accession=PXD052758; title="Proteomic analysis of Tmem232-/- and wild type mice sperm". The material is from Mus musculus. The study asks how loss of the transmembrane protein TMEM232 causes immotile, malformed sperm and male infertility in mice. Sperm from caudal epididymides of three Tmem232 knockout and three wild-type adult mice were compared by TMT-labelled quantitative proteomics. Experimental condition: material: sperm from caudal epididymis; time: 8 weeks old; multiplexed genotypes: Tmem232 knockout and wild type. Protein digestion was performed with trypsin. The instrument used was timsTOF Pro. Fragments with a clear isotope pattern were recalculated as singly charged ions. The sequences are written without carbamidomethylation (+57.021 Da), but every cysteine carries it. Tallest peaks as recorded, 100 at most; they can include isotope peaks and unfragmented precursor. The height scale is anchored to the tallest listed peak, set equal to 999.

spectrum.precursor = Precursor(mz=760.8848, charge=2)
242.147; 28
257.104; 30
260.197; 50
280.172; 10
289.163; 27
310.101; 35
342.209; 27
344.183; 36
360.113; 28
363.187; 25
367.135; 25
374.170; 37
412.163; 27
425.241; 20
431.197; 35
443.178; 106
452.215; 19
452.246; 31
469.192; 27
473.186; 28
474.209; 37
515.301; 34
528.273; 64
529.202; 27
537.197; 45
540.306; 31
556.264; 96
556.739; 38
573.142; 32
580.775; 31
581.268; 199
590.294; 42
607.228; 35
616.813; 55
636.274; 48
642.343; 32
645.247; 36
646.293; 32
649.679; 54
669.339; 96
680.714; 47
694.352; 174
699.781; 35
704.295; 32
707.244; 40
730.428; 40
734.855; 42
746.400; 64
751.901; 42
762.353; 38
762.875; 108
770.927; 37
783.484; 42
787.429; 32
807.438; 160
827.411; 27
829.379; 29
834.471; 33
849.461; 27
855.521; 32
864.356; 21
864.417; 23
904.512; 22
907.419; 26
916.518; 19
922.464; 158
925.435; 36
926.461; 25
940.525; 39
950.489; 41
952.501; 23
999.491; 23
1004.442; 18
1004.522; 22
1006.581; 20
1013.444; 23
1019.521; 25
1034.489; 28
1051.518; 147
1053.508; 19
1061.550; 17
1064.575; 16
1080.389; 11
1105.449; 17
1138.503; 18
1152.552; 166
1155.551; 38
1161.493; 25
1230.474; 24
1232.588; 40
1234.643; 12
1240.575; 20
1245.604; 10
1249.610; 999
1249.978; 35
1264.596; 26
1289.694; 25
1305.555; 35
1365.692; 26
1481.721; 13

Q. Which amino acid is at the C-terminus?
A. Arginine [R].

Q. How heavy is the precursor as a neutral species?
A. 1519.755 Da, from (m/z − 1.00728) × 2.

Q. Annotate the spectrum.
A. y2 +NR (289.163) | y4 +EY (581.268) | y5 +L (694.352) | y6 +L (807.438) | y7 +D (922.464) | y8 +E (1051.518) | y9 +T (1152.552) | y10 +P (1249.610) | b8 (827.411) | b11 +LEY (1232.588) | y8-NH3 (1034.489) | b5-H2O (452.246) | PTED internal (443.178) | PTEDL internal (556.264)

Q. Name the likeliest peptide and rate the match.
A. SALPTEDLLEYNR
ID confidence: 99%

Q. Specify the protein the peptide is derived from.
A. Angiotensin-converting enzyme-like protein Ace3 (Ace3, D0G895), residues 119 to 131.

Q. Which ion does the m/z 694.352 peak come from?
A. m/z 694.352 is due to y5, that is, the last 5 residues (LEYNR), charge 1+.

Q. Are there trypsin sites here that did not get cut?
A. Count: 0.

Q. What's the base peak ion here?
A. The peak at m/z 1249.610 belongs to y10, i.e. the last 10 residues (PTEDLLEYNR), charge 1+.